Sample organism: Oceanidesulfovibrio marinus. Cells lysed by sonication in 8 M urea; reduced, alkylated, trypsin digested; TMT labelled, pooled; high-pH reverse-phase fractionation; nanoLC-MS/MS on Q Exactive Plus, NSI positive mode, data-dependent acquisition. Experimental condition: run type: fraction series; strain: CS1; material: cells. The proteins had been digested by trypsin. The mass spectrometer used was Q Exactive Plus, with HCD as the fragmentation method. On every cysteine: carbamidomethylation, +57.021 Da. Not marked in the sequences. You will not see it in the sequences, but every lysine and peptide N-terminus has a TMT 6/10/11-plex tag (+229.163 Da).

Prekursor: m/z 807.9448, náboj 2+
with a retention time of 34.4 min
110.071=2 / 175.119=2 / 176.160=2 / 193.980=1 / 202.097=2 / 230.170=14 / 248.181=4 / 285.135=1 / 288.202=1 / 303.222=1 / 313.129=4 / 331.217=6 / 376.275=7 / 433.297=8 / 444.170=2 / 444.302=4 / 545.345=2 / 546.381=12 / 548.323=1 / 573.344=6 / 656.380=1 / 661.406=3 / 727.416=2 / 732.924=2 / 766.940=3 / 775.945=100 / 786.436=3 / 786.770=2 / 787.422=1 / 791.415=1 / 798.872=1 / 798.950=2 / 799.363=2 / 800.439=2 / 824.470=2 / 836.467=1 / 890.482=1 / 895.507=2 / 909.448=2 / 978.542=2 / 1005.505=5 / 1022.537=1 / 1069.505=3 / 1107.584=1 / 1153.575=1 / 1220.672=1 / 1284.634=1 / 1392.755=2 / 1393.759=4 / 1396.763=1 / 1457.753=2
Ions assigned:
ion	m/z
p-CH4SO^2	775.945
cleaved tag	230.170
y3	546.381
y2	433.297
y1	376.275
b1	331.217
b3	573.344
b7-CH4SO	1005.505
b2	444.302
b7	1069.505
y4	661.406
y5	824.470
y7-CH4SO	978.542
a3	545.345
b5-CH4SO	727.416
y6	895.507
b4-CH4SO	656.380
b5	791.415
y9-CH4SO	1220.672
y8-CH4SO	1107.584
a1	303.222
b6-CH4SO	890.482
y8-H2O	1153.575
Best candidate: TLEM[+15.9949]AYDIGK
Confidence: 99%
Modifications: oxidation on M4; Calculated mass: 1613.8740 Da; Precursor mass error: +0.6 ppm; Matched intensity: 77%; Cleavages seen: 9 of 9; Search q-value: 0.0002